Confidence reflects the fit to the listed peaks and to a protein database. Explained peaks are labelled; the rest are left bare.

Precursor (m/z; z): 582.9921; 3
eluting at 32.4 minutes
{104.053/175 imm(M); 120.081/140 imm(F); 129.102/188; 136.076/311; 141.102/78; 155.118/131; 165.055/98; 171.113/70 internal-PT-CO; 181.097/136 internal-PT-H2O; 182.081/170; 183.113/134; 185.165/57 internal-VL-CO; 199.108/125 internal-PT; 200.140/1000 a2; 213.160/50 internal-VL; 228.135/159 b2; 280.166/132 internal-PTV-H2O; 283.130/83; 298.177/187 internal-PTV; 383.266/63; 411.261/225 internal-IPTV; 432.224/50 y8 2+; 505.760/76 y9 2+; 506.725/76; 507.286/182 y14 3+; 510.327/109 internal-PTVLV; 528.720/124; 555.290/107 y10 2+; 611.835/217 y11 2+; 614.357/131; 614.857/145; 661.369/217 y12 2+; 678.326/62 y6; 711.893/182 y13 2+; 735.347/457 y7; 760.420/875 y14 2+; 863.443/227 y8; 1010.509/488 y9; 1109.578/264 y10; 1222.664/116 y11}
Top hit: NIPTVLVFKGGEMVSR
Confidence: 0.99
Modified residues: none; Monoisotopic mass: 1745.9498 Da; Mass error: +2.7 ppm; Bonds covered: 9 of 15; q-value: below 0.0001; Protein: Thioredoxin (Celly_0856, F0RD01); Location: 72-87; Species: Cellulophaga lytica; Neutral mass: 1745.954 Da

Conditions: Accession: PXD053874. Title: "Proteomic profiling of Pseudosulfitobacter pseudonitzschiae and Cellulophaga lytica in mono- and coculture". The study covers Cellulophaga lytica and Pseudosulfitobacter pseudonitzschiae. Conditions of this sample: material: cells from agar colonies; medium: RMAR agar (1.2% agar). Protease for the digest: trypsin. Peptides were fragmented with HCD and the spectra were recorded on Orbitrap Exploris 480.